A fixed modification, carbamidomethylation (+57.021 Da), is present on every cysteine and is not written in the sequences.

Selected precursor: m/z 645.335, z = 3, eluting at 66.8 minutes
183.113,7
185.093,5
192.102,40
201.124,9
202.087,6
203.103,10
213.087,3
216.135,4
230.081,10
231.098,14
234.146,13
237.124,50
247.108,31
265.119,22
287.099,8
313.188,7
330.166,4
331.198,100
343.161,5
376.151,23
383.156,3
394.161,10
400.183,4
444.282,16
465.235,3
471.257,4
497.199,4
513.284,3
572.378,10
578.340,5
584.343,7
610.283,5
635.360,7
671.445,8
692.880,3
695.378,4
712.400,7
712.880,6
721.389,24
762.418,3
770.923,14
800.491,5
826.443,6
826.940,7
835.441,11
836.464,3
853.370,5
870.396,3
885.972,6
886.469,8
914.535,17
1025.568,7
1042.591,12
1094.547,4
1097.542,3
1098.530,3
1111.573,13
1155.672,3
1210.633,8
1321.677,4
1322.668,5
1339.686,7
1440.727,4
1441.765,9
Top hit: YTEVGDNLQNEVKIPSK
Assignment confidence: 0.99
PTMs: none
Matched intensity: 75%
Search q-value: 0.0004
Protein match: Secretory-abundant heat soluble protein 64681 (SAHS 64681, P0CU41)
Protein positions: 116-132
Protein's organism: Hypsibius exemplaris
Measured neutral mass: 1932.983 Da
Order not shown by the fragments: S16-K17
Ion assignments: y(2) 234.146, y(3) 331.198, y(4) 444.282, y(5) 572.378, y(6) 671.445, y(7) 800.491, y(8) 914.535, y(9) 1042.591, y(10) 1155.672, y(10)++ 578.340, y(11)++ 635.360, y(12)++ 692.880, y(13) 1441.765, y(13)++ 721.389, y(14)++ 770.923, y(15)++ 835.441, y(16)++ 885.972, b(2) 265.119, b(3) 394.161, y(2)-H2O 216.135, y(3)-H2O 313.188, y(9)-NH3 1025.568, y(9)-NH3++ 513.284, y(13)-NH3++ 712.880, y(14)-NH3++ 762.418, y(15)-H2O++ 826.443, y(15)-NH3++ 826.940, b(2)-H2O 247.108, b(3)-H2O 376.151, a(2) 237.124, PS internal 185.093, TE-CO internal 203.103, TE-H2O internal 213.087, TE internal 231.098, GDN internal 287.099, TEV internal 330.166, DNL internal 343.161, GDNL internal 400.183, NEVK internal 471.257, y(16)++ M+1 886.469

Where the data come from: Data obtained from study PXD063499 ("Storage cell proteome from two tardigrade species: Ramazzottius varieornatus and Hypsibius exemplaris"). Species listed for the study: Ramazzottius varieornatus and Hypsibius exemplaris. Conditions of this sample: material: storage cells; treatment: starved 48 h. The protein sample was treated with trypsin for digestion. MS/MS on Orbitrap Exploris 480, fragmentation by HCD.